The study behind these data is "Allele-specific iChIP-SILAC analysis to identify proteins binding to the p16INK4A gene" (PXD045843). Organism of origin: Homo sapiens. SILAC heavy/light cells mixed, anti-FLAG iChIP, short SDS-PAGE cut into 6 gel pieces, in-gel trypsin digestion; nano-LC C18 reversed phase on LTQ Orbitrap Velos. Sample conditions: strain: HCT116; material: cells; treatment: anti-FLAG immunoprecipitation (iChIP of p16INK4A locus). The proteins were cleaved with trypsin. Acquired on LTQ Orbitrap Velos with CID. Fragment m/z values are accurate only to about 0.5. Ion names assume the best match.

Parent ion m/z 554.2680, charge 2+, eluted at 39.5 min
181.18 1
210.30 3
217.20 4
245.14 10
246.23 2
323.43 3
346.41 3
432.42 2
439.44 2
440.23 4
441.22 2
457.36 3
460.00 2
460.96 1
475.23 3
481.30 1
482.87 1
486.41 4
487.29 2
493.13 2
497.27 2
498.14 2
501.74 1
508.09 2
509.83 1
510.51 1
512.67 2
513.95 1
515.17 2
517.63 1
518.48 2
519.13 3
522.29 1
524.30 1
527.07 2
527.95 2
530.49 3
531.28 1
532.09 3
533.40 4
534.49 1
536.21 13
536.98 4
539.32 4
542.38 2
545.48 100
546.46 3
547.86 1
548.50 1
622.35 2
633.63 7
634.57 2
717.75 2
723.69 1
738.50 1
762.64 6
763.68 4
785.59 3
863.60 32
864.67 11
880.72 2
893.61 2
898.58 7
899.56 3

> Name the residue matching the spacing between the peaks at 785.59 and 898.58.
Difference 112.99, in line with leucine or isoleucine (L/I) (residue mass 113.08).

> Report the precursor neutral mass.
1106.521 Da, found by subtracting 1.00728 from the m/z and multiplying the difference by 2.

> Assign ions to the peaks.
210.30  y2
323.43  y3
486.41  y4
633.63  y5
762.64  y6
863.60  y7
245.14  b2
346.41  b3
475.23  b4
622.35  b5
785.59  b6
898.58  b7
457.36  b4-H2O
217.20  a2
545.48  precursor-H2O++
487.29  y4 isotope
634.57  y5 isotope
763.68  y6 isotope
864.67  y7 isotope
899.56  b7 isotope

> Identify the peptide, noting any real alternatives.
DETEFYLGK[Label:13C(6)]
Chance of being right: 99%

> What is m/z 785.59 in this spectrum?
The peak at m/z 785.59 comes from b6, that is, the first 6 residues (DETEFY), charge 1+.